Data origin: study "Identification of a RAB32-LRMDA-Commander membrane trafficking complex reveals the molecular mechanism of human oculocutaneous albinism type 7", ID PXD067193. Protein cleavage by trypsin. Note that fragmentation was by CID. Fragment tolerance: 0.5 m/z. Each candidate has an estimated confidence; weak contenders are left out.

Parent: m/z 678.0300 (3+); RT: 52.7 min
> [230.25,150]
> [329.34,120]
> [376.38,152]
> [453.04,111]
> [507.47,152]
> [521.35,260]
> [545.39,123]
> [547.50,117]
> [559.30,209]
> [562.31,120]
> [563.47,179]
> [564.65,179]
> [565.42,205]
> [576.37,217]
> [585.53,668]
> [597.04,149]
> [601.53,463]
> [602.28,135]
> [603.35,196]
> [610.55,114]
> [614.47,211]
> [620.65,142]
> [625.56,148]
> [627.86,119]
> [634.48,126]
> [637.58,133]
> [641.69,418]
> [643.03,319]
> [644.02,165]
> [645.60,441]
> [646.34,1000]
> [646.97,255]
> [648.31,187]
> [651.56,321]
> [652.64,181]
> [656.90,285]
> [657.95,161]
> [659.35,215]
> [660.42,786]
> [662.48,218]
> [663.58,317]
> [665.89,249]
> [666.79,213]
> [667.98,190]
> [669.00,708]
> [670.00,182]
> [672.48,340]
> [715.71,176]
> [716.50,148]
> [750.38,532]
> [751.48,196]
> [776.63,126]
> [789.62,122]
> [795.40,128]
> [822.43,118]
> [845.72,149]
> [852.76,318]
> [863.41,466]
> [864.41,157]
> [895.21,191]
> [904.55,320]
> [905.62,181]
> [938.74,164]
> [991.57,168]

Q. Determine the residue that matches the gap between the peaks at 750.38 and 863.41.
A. The step is 113.03; leucine or isoleucine (L/I) has residue mass 113.08 and matches it.

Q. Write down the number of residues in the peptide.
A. The peptide is 16 residues long.

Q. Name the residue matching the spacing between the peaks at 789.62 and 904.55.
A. Delta = 114.93; match: aspartate (D) (residue mass 115.03).

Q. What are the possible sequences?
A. (+229.16)-VPHLIDHQISSGENTR - very strong

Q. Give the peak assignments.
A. 329.34 is b1, 453.04 is b6(2+) or y12(3+), 521.35 is b7(2+), 545.39 is b3-H2O, 559.30 is y5-NH3, 563.47 is b3, 576.37 is y5 or b8-H2O(2+), 585.53 is b8(2+), 641.69 is b9(2+), 646.34 is y6-NH3, 750.38 is y7, 751.48 is y7+i, 789.62 is b5, 822.43 is b13(2+), 852.76 is y15(2+), 863.41 is y8, 864.41 is y8+i, 904.55 is b6, 905.62 is b6+i, 991.57 is y9

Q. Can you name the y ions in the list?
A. y7, y8, y9 and y15.

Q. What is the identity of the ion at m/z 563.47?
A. m/z 563.47 = b3; the first 3 residues (VPH), charge 1+.